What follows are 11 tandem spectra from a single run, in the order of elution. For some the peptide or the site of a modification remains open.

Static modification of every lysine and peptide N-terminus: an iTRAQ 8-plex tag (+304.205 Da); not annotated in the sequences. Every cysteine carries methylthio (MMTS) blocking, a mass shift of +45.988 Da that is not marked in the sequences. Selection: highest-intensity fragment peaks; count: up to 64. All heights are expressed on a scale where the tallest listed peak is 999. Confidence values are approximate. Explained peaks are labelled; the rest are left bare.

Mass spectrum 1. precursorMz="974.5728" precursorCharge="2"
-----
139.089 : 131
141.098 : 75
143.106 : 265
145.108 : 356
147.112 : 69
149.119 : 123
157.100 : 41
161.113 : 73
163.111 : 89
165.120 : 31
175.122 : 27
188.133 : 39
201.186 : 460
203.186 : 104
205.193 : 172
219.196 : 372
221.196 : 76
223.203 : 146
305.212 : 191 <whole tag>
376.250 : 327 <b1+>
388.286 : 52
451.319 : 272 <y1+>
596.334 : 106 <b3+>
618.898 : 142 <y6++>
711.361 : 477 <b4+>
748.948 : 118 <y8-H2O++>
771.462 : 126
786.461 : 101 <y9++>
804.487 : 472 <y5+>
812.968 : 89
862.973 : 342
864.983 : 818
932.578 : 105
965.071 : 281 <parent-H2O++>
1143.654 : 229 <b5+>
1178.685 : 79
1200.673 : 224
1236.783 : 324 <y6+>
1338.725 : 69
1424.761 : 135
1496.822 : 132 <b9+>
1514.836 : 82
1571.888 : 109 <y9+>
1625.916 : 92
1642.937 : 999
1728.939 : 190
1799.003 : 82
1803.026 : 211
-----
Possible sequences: {"AGYDKPGAQK via the M+1 peak": "98%"}
Chemical formula: C66[13C]21H143N22[15N]3O24; Backbone bonds with an ion: 5 of 9; Order taken from the database: G2-Y3, P6-Q9

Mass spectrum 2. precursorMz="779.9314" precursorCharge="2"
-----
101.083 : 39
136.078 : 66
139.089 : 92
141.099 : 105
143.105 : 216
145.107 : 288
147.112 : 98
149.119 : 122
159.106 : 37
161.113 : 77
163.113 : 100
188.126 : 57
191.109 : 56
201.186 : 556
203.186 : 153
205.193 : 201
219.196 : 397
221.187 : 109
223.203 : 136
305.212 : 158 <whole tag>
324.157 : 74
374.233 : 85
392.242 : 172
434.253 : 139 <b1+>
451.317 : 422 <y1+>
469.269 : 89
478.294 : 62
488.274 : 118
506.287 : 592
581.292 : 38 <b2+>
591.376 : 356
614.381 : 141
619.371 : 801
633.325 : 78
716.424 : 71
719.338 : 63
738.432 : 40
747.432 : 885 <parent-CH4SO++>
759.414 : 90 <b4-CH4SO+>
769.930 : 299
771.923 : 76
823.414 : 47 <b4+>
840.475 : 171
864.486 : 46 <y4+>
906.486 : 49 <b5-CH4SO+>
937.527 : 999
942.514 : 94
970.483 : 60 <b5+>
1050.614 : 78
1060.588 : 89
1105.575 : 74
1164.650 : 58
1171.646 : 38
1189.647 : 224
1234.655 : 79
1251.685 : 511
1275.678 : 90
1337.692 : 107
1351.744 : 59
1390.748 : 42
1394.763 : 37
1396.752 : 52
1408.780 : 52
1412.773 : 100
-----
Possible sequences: {"EM[Oxidation]IEFHK via the M+1 peak": "85%", "none of these": "15%"}
Chemical formula: C56[13C]14H112N16[15N]2O19S; Backbone bonds with an ion: 6 of 6; Order taken from the database: none

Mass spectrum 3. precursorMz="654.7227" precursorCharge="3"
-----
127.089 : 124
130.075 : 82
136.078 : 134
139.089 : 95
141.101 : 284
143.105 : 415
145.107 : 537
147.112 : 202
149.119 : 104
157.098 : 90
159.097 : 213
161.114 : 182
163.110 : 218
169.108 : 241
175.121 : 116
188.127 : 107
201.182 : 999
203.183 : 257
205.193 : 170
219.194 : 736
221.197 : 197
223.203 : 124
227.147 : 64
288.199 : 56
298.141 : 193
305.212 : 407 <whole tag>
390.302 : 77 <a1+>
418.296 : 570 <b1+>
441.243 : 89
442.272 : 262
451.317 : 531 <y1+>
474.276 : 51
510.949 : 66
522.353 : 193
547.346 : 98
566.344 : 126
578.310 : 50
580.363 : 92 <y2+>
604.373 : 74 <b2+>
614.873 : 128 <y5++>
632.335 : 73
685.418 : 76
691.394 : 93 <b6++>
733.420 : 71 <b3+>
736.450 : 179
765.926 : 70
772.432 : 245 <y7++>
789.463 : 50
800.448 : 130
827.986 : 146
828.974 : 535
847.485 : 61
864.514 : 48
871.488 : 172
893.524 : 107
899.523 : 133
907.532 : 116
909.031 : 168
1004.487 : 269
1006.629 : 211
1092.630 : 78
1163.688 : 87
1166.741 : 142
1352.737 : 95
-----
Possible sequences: {"IWESEKEK via the M+1 peak": "98%"}
Chemical formula: C68[13C]21H145N20[15N]3O25; Backbone bonds with an ion: 5 of 7; Order taken from the database: S4-K6

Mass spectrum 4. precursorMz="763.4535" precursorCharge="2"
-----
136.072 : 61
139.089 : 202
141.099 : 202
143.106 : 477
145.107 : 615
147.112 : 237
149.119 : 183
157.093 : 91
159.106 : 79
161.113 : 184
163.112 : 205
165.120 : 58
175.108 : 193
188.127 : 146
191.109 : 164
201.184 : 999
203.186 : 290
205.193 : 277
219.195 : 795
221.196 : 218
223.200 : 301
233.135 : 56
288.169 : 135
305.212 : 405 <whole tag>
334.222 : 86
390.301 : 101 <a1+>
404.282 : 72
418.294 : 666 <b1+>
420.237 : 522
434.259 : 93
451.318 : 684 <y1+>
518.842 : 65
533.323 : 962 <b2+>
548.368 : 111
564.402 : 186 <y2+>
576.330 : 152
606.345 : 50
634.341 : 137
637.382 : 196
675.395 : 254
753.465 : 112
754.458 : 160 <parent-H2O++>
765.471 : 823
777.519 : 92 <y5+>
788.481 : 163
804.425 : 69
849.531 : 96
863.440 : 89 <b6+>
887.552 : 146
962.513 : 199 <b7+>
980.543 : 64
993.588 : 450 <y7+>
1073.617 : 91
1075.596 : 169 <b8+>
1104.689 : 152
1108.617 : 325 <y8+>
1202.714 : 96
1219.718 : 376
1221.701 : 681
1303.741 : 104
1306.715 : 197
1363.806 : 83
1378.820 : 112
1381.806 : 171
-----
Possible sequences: {"LN[Deamidated]SEGGVLK": "99%"}
Chemical formula: C53[13C]14H116N16[15N]2O21; Backbone bonds with an ion: 6 of 8; Order taken from the database: S3-E4

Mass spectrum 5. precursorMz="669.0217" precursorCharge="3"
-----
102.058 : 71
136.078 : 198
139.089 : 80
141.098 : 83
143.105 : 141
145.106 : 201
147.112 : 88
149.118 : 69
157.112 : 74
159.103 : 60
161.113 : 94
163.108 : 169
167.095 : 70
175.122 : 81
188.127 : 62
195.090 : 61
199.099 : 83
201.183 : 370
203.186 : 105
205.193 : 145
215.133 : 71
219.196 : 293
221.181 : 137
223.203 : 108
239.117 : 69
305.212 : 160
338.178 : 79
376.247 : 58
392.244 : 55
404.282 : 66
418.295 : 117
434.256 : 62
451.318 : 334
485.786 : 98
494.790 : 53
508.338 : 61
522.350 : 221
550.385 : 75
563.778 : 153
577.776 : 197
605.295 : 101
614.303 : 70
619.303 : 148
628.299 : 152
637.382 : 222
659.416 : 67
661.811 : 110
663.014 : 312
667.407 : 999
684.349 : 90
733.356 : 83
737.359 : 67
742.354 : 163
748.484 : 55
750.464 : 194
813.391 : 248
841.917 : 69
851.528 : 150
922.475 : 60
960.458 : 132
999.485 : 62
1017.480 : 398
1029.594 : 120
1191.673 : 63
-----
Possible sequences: unassigned

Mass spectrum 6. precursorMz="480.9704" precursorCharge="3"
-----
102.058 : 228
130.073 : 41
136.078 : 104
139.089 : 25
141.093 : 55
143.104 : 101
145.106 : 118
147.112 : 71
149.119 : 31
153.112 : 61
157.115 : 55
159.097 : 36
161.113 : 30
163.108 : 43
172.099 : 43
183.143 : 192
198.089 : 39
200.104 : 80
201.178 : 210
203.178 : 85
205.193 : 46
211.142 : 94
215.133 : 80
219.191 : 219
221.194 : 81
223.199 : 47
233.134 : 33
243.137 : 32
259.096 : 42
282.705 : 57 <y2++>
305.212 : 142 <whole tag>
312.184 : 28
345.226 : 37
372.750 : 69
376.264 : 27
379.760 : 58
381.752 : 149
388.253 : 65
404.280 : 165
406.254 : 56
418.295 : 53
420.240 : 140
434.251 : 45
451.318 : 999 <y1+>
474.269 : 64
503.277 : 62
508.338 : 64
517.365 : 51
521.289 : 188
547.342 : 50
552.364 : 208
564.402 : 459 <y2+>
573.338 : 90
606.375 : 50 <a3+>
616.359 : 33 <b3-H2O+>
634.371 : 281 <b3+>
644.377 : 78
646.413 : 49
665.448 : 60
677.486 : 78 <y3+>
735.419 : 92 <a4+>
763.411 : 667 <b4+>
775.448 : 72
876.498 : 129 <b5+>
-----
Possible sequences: {"TVEEIIK via the M+1 peak": "80%", "VETEILK via the M+1 peak": "10%"}
The evidence is split between these peptides.

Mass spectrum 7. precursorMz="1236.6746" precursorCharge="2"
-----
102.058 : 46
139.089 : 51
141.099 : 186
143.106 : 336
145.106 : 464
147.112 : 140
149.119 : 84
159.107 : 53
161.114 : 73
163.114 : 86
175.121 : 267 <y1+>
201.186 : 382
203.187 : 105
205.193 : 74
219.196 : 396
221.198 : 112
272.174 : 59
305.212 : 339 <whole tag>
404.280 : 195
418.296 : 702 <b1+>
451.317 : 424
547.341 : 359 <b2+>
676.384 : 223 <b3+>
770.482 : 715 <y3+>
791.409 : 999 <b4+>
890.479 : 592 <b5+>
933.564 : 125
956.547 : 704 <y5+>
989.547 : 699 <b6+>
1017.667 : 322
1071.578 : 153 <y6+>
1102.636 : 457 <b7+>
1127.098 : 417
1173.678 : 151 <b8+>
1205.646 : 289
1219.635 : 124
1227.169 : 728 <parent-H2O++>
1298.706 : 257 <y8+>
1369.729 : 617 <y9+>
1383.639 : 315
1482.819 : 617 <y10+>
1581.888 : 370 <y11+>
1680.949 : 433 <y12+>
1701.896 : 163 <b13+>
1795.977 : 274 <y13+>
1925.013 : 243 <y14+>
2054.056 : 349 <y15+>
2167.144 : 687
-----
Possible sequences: {"LEEDVVIANLDADKYR via the M+1 peak": "90%"}
Chemical formula: C95[13C]14H179N27[15N]2O35; Backbone bonds with an ion: 12 of 15; Order taken from the database: N9-L10, A12-D13, K14-Y15

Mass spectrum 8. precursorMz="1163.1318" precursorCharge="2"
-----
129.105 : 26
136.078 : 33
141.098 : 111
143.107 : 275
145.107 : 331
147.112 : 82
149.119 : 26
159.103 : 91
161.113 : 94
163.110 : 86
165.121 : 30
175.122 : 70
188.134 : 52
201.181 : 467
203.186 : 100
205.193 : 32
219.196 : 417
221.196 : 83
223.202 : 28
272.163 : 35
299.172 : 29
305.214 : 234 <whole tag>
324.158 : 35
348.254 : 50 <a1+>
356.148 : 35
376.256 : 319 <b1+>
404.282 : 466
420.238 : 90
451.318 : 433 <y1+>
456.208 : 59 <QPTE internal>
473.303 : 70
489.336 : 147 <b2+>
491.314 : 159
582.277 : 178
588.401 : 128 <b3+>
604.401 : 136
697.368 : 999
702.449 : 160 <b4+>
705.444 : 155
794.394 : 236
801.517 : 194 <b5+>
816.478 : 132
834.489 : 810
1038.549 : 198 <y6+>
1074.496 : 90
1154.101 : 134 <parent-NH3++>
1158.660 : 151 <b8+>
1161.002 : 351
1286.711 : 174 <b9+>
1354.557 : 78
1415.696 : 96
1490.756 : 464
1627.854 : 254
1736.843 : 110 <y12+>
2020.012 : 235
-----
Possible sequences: {"ALVNVLEDQPTEEMK via the M+1 peak": "99%"}
Chemical formula: C87[13C]14H170N24[15N]2O33S; Backbone bonds with an ion: 8 of 14; Order taken from the database: L6-D8, P10-M14

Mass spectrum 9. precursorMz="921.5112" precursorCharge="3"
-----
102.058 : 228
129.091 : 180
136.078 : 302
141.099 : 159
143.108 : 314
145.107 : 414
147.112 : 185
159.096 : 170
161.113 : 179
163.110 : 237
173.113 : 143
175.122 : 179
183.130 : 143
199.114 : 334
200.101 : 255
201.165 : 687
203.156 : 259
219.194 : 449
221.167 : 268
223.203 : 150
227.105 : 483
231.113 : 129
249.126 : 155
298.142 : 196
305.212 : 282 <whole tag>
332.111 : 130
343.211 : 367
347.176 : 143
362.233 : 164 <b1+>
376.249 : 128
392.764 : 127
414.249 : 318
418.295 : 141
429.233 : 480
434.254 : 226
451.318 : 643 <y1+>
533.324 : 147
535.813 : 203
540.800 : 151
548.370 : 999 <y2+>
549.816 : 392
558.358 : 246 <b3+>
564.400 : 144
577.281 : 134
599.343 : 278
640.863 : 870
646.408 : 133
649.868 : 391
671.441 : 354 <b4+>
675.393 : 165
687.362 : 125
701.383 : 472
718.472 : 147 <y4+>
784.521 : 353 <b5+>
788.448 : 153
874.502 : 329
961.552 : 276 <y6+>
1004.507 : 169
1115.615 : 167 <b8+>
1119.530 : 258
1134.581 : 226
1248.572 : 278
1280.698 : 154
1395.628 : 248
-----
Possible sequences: {"GPVLLSDESQALLN[Deamidated]GENGLPK via the M+2 peak": "50%", "GPVLLSDESQALLNGEN[Deamidated]GLPK via the M+2 peak": "35%", "none of these": "15%"}

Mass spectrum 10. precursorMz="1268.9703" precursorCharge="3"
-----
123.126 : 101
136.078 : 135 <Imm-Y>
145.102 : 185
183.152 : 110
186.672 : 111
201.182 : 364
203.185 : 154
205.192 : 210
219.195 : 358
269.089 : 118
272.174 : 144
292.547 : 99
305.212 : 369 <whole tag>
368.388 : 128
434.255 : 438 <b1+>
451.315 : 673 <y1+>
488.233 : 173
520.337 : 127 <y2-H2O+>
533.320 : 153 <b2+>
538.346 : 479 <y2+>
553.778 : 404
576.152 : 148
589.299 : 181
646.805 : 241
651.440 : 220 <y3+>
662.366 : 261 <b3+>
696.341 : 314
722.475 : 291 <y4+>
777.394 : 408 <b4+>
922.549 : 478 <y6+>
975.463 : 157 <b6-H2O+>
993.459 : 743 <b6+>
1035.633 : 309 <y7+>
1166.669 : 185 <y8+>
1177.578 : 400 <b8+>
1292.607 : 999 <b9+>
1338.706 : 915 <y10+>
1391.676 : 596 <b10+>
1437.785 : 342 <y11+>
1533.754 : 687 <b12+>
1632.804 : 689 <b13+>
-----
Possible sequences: {"EVEDSELADVAAVSAGNNYEVGN[Deamidated]MIAEALSK": "90%"}
Chemical formula: C148[13C]14H262N40[15N]2O60S; Backbone bonds with an ion: 19 of 30; Order taken from the database: S5-E6, L7-A8, S14-E20, G22-N23, A26-E27

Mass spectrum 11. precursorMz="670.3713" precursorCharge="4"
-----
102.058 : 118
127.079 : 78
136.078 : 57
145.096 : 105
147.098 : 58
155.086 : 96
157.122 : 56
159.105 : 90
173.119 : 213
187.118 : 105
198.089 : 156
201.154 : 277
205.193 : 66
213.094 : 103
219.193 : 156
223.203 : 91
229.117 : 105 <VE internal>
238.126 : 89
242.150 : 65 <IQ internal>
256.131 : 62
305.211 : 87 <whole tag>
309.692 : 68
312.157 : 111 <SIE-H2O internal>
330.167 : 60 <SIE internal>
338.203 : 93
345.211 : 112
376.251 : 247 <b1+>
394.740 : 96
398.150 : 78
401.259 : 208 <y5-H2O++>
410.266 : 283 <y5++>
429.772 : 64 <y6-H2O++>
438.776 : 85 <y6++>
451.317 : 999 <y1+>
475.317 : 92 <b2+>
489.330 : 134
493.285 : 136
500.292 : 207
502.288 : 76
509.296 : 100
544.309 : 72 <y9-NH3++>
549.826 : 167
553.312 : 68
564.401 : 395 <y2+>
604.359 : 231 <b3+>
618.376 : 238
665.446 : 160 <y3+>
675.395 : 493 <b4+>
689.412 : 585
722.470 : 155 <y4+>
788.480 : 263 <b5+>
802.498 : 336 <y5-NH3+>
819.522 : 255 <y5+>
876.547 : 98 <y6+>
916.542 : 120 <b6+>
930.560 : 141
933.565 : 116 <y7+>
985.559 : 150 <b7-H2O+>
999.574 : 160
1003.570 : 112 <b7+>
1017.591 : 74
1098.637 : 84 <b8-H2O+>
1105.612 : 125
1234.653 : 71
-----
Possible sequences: {"AVEAIQSIETVEGNGGPGTIK": "75%", "AVEAIQSVENVEGN[Deamidated]GGPGTIK": "10%", "none of these": "15%"}

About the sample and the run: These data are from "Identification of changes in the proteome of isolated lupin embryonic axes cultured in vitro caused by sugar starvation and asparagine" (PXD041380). The study's record names Lupinus albus and Lupinus mutabilis. The sample: material: embryonic axes; time: 96 h in vitro culture; medium: Heller medium. Cleaved with trypsin. Measured on Q Exactive.